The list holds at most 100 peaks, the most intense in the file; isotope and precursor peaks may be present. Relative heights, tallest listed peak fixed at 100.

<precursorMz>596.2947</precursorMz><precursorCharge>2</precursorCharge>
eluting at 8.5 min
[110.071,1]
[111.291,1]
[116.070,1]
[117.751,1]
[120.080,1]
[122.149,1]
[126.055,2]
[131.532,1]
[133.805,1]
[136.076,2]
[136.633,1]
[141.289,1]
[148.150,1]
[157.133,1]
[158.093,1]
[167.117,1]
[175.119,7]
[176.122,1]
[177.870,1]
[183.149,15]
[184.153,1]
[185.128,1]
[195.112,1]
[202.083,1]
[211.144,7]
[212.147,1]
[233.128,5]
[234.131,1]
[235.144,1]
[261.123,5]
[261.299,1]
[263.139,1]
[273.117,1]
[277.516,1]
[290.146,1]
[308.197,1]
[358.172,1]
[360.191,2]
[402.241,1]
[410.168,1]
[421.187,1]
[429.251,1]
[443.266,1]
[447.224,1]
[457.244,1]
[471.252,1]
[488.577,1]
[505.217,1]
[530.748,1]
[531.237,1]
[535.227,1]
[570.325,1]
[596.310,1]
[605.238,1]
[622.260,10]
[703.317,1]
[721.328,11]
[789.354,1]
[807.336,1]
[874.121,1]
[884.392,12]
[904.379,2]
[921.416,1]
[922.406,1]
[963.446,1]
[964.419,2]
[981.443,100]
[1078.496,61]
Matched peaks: [(175.12, "y_1"), (290.15, "y_2"), (421.19, "y_3"), (535.23, "y_4"), (622.26, "y_5"), (721.33, "y_6"), (884.39, "y_7"), (981.44, "y_8"), (1078.50, "y_9"), (211.14, "b_2"), (308.20, "b_3"), (570.33, "b_5"), (158.09, "y_1-NH3"), (273.12, "y_2-NH3"), (605.24, "y_5-NH3"), (703.32, "y_6-H2O"), (964.42, "y_8-NH3"), (530.75, "y_9-H2O++"), (531.24, "y_9-NH3++"), (183.15, "a_2"), (167.12, "internal PP-CO"), (195.11, "internal PP"), (202.08, "internal SN"), (233.13, "internal PY-CO"), (235.14, "internal YV-CO"), (261.12, "internal PY"), (263.14, "internal YV"), (360.19, "internal PYV"), (447.22, "internal PYVS"), (457.24, "internal PPYV"), (136.08, "Y immonium"), (176.12, "y_1 M+1"), (184.15, "a_2 M+1"), (212.15, "b_2 M+1"), (234.13, "internal PY-CO M+1")]
Match: LPPYVSNMDR [firm, 99%]
PTMs: none | Chemical formula: C52H82N14O16S | Theoretical neutral mass: 1190.5754 Da | Precursor mass error: -0.5 ppm | Intensity explained: 94% | Bond coverage: 9 of 9

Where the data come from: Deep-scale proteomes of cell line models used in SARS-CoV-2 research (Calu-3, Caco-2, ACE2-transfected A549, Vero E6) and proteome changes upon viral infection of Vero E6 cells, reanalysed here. Digestion was done with trypsin. The mass spectrometer was Orbitrap Fusion Lumos.